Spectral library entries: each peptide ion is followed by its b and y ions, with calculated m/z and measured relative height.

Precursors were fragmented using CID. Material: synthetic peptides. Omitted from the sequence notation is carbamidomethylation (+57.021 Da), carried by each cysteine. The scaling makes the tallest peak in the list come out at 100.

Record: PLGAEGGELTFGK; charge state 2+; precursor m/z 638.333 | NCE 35
204.134, 4 [y2]
211.144, 10 [b2]
268.166, 10 [b3]
339.203, 11 [b4]
351.203, 10 [y3]
452.250, 11 [y4]
468.245, 18 [b5]
469.235, 4 [y9(2+)]
525.267, 5 [b6]
533.264, 2 [y11(2+)]
565.334, 12 [y5]
582.288, 2 [b7]
589.806, 9 [y12(2+)]
694.377, 3 [y6]
711.331, 6 [b8]
751.398, 13 [y7]
808.420, 60 [y8]
824.415, 5 [b9]
925.463, 5 [b10]
937.463, 37 [y9]
1008.500, 11 [y10]
1065.521, 100 [y11]
1072.531, 3 [b11]
1129.552, 4 [b12]
1178.605, 10 [y12]

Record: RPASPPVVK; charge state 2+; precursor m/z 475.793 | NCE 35
147.113, 15 [y1]
246.181, 35 [y2]
254.161, 2 [b2]
255.145, 5 [b5(2+)]
303.672, 18 [b6(2+)]
345.250, 1 [y3]
353.206, 5 [b7(2+)]
397.742, 8 [y8(2+)]
402.740, 14 [b8(2+)]
412.230, 12 [b4]
442.302, 3 [y4]
509.283, 3 [b5]
539.355, 7 [y5]
626.387, 2 [y6]
705.404, 100 [b7]
794.477, 19 [y8]
804.473, 78 [b8]

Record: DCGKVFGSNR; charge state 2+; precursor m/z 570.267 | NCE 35
175.119, 1 [y1]
276.065, 7 [b2]
289.162, 2 [y2]
333.086, 3 [b3]
376.194, 2 [y3]
404.227, 2 [y7(2+)]
426.189, 2 [b8(2+)]
433.215, 25 [y4]
461.181, 8 [b4]
512.753, 100 [y9(2+)]
560.250, 24 [b5]
580.284, 40 [y5]
679.352, 39 [y6]
707.318, 6 [b6]
807.447, 3 [y7]
864.469, 12 [y8]